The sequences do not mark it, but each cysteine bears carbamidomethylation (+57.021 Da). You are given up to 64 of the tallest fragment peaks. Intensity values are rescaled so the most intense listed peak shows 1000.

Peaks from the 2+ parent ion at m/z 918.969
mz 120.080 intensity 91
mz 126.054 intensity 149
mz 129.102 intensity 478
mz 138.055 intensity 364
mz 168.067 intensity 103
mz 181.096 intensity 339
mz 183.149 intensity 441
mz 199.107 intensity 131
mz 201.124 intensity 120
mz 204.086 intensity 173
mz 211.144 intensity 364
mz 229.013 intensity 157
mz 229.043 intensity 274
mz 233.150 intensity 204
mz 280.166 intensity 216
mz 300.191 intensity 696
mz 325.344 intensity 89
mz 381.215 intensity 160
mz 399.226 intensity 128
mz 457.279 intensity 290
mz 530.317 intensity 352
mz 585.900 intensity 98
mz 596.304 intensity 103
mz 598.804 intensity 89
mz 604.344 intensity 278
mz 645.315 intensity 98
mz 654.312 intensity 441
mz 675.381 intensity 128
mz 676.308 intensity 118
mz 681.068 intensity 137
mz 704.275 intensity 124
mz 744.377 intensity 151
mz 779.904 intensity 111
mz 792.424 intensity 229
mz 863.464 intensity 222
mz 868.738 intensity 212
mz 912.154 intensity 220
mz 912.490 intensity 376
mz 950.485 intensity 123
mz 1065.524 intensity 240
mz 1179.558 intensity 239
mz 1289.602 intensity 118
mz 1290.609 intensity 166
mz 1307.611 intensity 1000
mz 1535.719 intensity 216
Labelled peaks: 233.150 = y2 +TI | 530.317 = y5 +PTV | 457.279 = b4 | 604.344 = b5 +F | 792.424 = b7 +ST | 863.464 = b8 +A | 950.485 = b9 +S | 1065.524 = b10 +D | 1179.558 = b11 +N | 1307.611 = b12 +Q | 654.312 = b12(2+) | 199.107 = b2-17 | 1289.602 = b12-18 | 1290.609 = b12-17 | 645.315 = b12-18(2+) | 399.226 = int. PTVT | 120.080 = imm F
Matches:
- KSQIFSTASDNQPTVTI	very strong, 99%
Elemental formula: C79H129N21O29; Calculated mass: 1835.9265 Da; Protein match: Endoplasmic reticulum chaperone BiP (HSPA5, P11021); Position in protein: 447-463; Organism: Homo sapiens; Order taken from the database: K1-I4, S6-T7, P13-V15, T16-I17

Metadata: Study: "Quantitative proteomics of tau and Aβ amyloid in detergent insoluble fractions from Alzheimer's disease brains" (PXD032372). Organism of origin: Homo sapiens. Sample conditions: material: frontal cortex; clinical group: Alzheimer's disease. The digestion used Lys-N. MS2 spectra: HCD, acquired on Orbitrap Eclipse.